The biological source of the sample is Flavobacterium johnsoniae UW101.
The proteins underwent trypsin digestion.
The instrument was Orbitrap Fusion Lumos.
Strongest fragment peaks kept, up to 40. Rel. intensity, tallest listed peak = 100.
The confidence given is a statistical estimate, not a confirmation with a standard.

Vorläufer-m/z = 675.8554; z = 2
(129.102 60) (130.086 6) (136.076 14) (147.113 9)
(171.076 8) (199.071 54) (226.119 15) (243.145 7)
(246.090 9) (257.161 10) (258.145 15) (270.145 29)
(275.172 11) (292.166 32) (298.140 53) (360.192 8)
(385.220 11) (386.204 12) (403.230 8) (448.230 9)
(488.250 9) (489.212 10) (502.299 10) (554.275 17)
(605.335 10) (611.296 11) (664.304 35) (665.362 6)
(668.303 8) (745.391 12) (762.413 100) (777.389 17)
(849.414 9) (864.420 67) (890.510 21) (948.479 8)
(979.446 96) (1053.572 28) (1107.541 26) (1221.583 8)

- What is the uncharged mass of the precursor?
  1349.696 Da, from (m/z − 1.00728) × 2.

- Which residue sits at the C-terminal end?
  Lysine, K.

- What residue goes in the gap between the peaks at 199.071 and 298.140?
  The gap equals 99.069 and corresponds to valine (V), which has a residue mass of 99.068.

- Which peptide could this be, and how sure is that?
  1. [+26.0157]-DGVYKPYVQQK - 0.90

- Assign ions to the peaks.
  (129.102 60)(y1-H2O) (130.086 6)(y1-NH3) (136.076 14)(immonium Y) (147.113 9)(y1)
(171.076 8)(a2) (199.071 54)(b2) (226.119 15)(unassigned) (243.145 7)(unassigned)
(246.090 9)(unassigned) (257.161 10)(y2-H2O) (258.145 15)(y2-NH3) (270.145 29)(a3)
(275.172 11)(y2) (292.166 32)(internal YK) (298.140 53)(b3) (360.192 8)(internal PYV)
(385.220 11)(y3-H2O) (386.204 12)(y3-NH3) (403.230 8)(y3) (448.230 9)(unassigned)
(488.250 9)(internal PYVQ) (489.212 10)(unassigned) (502.299 10)(y4) (554.275 17)(unassigned)
(605.335 10)(y10++) (611.296 11)(unassigned) (664.304 35)(unassigned) (665.362 6)(y5)
(668.303 8)(unassigned) (745.391 12)(y6-NH3) (762.413 100)(y6) (777.389 17)(unassigned)
(849.414 9)(b7) (864.420 67)(unassigned) (890.510 21)(y7) (948.479 8)(b8)
(979.446 96)(unassigned) (1053.572 28)(y8) (1107.541 26)(unassigned) (1221.583 8)(unassigned)

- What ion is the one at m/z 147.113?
  The m/z 147.113 peak is y1, meaning the last residue (K), charge 1+.

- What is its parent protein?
  Peptidase subfamily M48-like protein (Fjoh_0225, A5FNF7), residues 255 to 265.

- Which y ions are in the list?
  y1, y2, y3, y4, y5, y6, y7, y8 and y10.